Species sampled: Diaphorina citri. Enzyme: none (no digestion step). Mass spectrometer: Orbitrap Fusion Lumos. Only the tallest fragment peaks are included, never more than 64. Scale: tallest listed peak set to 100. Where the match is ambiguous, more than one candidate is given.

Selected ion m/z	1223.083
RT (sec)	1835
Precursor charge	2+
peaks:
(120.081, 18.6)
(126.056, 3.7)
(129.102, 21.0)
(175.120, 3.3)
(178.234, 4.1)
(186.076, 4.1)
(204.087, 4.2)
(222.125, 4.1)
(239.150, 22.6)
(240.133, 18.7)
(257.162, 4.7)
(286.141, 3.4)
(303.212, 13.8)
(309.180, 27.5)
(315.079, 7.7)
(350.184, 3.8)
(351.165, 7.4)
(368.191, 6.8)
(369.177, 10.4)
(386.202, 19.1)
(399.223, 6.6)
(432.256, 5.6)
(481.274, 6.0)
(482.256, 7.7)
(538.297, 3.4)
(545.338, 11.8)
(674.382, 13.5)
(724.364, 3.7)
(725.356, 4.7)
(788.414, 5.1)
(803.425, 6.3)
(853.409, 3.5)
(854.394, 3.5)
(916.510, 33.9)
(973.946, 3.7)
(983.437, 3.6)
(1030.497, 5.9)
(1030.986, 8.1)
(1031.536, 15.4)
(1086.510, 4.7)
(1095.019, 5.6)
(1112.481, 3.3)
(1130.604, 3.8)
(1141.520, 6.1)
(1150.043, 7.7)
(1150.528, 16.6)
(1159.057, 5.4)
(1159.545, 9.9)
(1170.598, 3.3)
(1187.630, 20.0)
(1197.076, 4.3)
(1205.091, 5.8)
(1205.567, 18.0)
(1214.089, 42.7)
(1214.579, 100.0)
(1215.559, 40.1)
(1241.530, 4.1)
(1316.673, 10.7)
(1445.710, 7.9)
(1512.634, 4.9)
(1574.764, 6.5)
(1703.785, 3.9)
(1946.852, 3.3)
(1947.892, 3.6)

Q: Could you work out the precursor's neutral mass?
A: The calculation (m/z − 1.00728) × 2 returns 2444.151 Da.

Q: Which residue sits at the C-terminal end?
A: That is lysine (K).

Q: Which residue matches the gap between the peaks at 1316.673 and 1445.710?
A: Gap of 129.037 observed, consistent with residue mass 129.043 for glutamate (E).

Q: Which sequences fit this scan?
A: QKELGGEEEEEGVDLEELERK - 99%

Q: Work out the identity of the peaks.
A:
m/z 129.102: y1-H2O
m/z 239.150: b2-H2O
m/z 240.133: b2-NH3
m/z 257.162: b2
m/z 286.141: internal EGV
m/z 303.212: y2
m/z 368.191: b3-H2O
m/z 369.177: b3-NH3
m/z 386.202: b3
m/z 432.256: y3
m/z 481.274: b4-H2O
m/z 482.256: b4-NH3
m/z 538.297: b5-H2O
m/z 545.338: y4
m/z 674.382: y5
m/z 724.364: b7-H2O
m/z 725.356: b7-NH3
m/z 803.425: y6
m/z 853.409: b8-H2O
m/z 854.394: b8-NH3
m/z 916.510: y7
m/z 973.946: y17 2+
m/z 983.437: b9-NH3
m/z 1030.497: y18 2+
m/z 1031.536: y8
m/z 1086.510: y19-NH3 2+
m/z 1095.019: y19 2+
m/z 1112.481: b10-NH3
m/z 1130.604: y9
m/z 1141.520: b20-NH3 2+
m/z 1150.043: b20 2+
m/z 1150.528: y20-NH3 2+
m/z 1159.057: y20 2+
m/z 1170.598: y10-NH3
m/z 1187.630: y10
m/z 1214.089: p-H2O 2+
m/z 1214.579: p-NH3 2+
m/z 1241.530: b11-NH3
m/z 1316.673: y11
m/z 1445.710: y12
m/z 1512.634: b14-NH3
m/z 1574.764: y13
m/z 1703.785: y14
m/z 1946.852: y17

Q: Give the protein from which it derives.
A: Lon protease homolog (LOC103517923, A0A1S4ELY5), residues 123 to 143 (other genes whose proteins hold it: 1).